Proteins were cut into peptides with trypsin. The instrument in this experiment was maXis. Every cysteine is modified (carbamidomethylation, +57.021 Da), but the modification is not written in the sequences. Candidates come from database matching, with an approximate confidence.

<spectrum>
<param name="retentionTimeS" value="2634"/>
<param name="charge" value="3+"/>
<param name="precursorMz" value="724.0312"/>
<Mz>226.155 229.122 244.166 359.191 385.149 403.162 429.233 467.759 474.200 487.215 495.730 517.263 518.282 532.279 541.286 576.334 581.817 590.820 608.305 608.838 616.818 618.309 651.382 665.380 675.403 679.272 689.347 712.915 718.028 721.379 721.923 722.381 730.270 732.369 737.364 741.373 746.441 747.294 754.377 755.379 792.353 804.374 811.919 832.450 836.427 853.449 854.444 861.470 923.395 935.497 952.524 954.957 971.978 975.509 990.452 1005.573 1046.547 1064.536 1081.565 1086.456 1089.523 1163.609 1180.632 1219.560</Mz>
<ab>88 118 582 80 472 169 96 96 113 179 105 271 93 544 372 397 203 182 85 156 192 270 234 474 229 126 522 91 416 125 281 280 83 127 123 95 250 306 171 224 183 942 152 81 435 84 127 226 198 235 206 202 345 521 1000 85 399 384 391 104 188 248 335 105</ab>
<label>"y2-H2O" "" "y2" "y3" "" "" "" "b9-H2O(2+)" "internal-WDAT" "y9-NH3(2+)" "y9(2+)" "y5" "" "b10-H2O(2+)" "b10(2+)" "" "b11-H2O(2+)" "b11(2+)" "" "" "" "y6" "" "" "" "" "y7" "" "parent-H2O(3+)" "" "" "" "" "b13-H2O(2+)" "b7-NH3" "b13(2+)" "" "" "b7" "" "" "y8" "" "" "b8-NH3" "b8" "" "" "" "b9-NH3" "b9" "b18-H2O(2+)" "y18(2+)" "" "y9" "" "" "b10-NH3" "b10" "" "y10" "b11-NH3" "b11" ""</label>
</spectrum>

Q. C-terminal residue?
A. K, lysine.

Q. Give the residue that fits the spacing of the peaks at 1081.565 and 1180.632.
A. The spacing comes out at 99.067. That corresponds to valine (V), residue mass 99.068.

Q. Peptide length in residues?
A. A total of 20 residues.

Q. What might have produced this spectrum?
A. QVSARPDVVEVWDATSADPK
Confidence: 99%